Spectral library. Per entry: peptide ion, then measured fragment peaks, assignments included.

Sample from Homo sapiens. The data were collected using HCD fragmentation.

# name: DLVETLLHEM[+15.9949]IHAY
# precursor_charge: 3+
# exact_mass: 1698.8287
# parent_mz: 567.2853
|peak_mz|I|annotation|
|:---|:---|:---|
|110.072|5|immonium H|
|120.081|7||
|138.092|2||
|141.102|2||
|183.113|6||
|187.146|2||
|201.124|100|a(2)|
|209.104|2|internal HA|
|229.119|50|b(2)|
|253.119|2|y(2)|
|282.183|6||
|288.134|4||
|310.177|1|b(3)-H2O|
|326.171|2||
|328.186|7|b(3)|
|330.167|2|internal VET|
|390.177|4|y(3)|
|423.264|2||
|425.243|2||
|464.960|2||
|502.146|4||
|556.333|1||
|570.335|1||
|610.316|2||
|622.315|6|y(10)²⁺|
|627.200|1||
|650.295|2|y(5)|
|677.828|4|y(11)-H2O²⁺|
|686.835|5|y(11)²⁺|
|736.369|7|y(12)²⁺|
|736.865|8|y(12)²⁺ 13C|
|768.432|9||
|779.348|2|y(6)|
|780.337|1||
|852.411|3||
|916.405|7|y(7)|
|988.212|1||
|1082.562|2||
|1112.507|1||
|1585.502|1||
Confidence: 0.99

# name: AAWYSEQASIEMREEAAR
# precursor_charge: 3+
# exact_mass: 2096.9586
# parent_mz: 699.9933
|peak_mz|I|annotation|
|:---|:---|:---|
|115.087|6|a(2)|
|117.058|3||
|130.065|7||
|132.081|13||
|136.076|5|immonium Y|
|143.082|4|b(2)|
|159.092|100|immonium W|
|170.060|6||
|175.119|12|y(1)|
|187.087|23||
|258.126|6|internal AW|
|260.107|6||
|284.140|4||
|305.128|14||
|317.193|12|y(3)|
|322.155|15||
|329.161|17|b(3)|
|333.123|3||
|431.714|12|y(7)²⁺|
|446.235|7|y(4)|
|552.779|3|y(9)²⁺|
|575.279|4|y(5)|
|596.293|9|y(10)²⁺|
|631.811|13|y(11)²⁺|
|686.834|3|y(12)-H2O²⁺|
|687.330|8|y(12)-NH3²⁺|
|695.841|13|y(12)²⁺|
|751.359|4|y(13)-H2O²⁺|
|760.362|13|y(13)²⁺|
|794.874|4|y(14)-H2O²⁺|
|795.370|4|y(14)-NH3²⁺|
|803.878|60|y(14)²⁺|
|845.397|4|y(7)-NH3|
|862.419|3|y(7)|
|876.403|5|y(15)-H2O²⁺|
|876.904|7|y(15)-NH3²⁺|
|885.410|42|y(15)²⁺|
|974.437|5|y(8)-NH3|
|978.450|7|y(16)²⁺|
|1174.554|4|y(10)-NH3|
Confidence: 0.99

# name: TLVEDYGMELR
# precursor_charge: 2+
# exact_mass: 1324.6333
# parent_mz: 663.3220
|peak_mz|I|annotation|
|:---|:---|:---|
|98.097|6||
|101.071|11||
|102.055|7|immonium E|
|110.071|8||
|120.081|11||
|136.075|10|immonium Y|
|155.081|5||
|159.092|6||
|169.097|6||
|169.133|17||
|175.119|15|y(1)|
|182.093|6||
|187.144|100|a(2)|
|197.128|9|b(2)-H2O|
|199.181|6||
|201.123|10|internal VE-CO|
|215.139|67|b(2)|
|229.118|9|internal VE|
|243.133|6|internal EL|
|250.185|5||
|288.202|17|y(2)|
|295.165|6||
|312.119|7||
|332.159|6||
|417.244|7|y(3)|
|436.749|7||
|463.255|8||
|605.306|18|y(5)|
|657.327|9||
|657.660|6||
|666.847|26||
|722.360|5||
|757.379|5||
|768.370|35|y(6)|
|830.426|7||
|883.397|34|y(7)|
|894.949|8||
|994.423|6|y(8)-H2O|
|1012.438|53|y(8)|
|1111.508|56|y(9)|
Confidence: 0.99